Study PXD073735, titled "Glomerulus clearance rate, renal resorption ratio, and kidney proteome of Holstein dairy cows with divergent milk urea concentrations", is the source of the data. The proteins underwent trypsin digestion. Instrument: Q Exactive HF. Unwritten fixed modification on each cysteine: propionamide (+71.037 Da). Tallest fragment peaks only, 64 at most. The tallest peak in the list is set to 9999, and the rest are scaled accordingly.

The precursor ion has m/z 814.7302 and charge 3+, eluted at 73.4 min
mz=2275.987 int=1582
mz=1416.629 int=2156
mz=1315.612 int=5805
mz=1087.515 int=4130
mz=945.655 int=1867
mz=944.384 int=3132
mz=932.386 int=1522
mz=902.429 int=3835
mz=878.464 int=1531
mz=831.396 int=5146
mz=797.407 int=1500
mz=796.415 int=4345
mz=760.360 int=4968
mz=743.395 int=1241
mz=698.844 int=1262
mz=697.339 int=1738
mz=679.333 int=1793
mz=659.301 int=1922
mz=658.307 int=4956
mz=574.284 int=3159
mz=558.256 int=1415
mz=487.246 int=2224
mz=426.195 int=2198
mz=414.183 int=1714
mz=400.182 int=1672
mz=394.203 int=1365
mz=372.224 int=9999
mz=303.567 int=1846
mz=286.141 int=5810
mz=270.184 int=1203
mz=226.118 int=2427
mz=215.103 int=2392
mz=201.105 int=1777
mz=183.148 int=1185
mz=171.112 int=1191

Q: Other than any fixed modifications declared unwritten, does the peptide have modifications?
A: Yes, it carries deamidation on N2.

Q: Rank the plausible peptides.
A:
#1 VN[+0.9840]AVNPTVVMTPMGQAAWSDPQK - strong, 95%

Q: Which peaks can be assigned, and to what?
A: 372.22 is y3; 487.25 is y4; 574.28 is y5; 760.36 is y6; 831.40 is y7; 902.43 is y8; 1087.52 is y10; 1315.61 is y12; 658.31 is y12^2; 215.10 is b2; 286.14 is b3; 697.34 is b7; 796.42 is b8; 679.33 is b7-H2O; 878.46 is b9-NH3; 171.11 is int AV; 226.12 is int PQ; 400.18 is int N[+0.9840]AVN